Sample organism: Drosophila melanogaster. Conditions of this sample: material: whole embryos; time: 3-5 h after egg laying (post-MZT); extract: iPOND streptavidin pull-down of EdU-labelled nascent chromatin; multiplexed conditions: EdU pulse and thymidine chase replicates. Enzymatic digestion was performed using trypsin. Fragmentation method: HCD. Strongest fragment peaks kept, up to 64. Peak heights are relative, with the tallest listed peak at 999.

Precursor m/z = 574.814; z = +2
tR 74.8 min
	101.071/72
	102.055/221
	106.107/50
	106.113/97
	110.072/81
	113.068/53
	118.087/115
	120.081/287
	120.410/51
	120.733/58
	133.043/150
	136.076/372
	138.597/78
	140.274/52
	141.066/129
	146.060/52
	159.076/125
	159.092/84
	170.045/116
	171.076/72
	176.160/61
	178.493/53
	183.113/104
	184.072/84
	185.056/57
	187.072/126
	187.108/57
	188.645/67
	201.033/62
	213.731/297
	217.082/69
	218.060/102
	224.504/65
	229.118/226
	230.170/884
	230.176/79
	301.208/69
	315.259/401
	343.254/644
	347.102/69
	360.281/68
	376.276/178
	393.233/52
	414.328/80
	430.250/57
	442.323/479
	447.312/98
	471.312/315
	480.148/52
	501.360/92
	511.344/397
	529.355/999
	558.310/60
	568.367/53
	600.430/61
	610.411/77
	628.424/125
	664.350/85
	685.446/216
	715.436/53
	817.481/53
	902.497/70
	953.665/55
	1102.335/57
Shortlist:
1) [TMT6plex]-IVSVGC[Carbamidomethyl]GEV (confident)
Chemical formula: C46[13C]4H86N11[15N]O16S; Monoisotopic mass: 1147.6110 Da; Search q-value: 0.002; From protein: Regulator of chromosome condensation (Rcc1, P25171); Protein positions: 347-355; Observed mass: 1147.613 Da
Peak identities:
m/z 118.087: y1
m/z 343.254: b1
m/z 442.323: b2
m/z 529.355: b3
m/z 628.424: b4
m/z 685.446: b5
m/z 902.497: b7
m/z 229.118: y2-H2O
m/z 511.344: b3-H2O
m/z 610.411: b4-H2O
m/z 315.259: a1
m/z 414.328: a2
m/z 501.360: a3
m/z 600.430: a4
m/z 159.076: internal-GE-CO
m/z 187.072: internal-GE
m/z 187.108: internal-VS
m/z 218.060: internal-GC[Carbamidomethyl]
m/z 347.102: internal-C[Carbamidomethyl]GE
m/z 102.055: immonium E
m/z 133.043: immonium C(cam)
m/z 230.170: whole tag